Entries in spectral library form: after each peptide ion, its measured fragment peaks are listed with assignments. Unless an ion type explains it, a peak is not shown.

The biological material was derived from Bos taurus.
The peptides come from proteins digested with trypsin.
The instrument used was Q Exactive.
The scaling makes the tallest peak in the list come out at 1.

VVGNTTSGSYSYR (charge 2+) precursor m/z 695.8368
171.150: 0.944 <a2>
175.120: 0.271 <y1>
199.145: 0.359 <b2>
256.167: 0.046 <b3>
273.121: 0.044 <int. GNT>
425.217: 0.040 <y3>
732.334: 0.194 <y6>
819.366: 0.476 <y7>
902.401: 0.045 <y8-H2O>
920.414: 0.405 <y8>
1021.462: 0.309 <y9>
1135.503: 0.069 <y10>
1175.501: 0.208 <y11-NH3>
1192.527: 1.000 <y11>
Certainty: 99%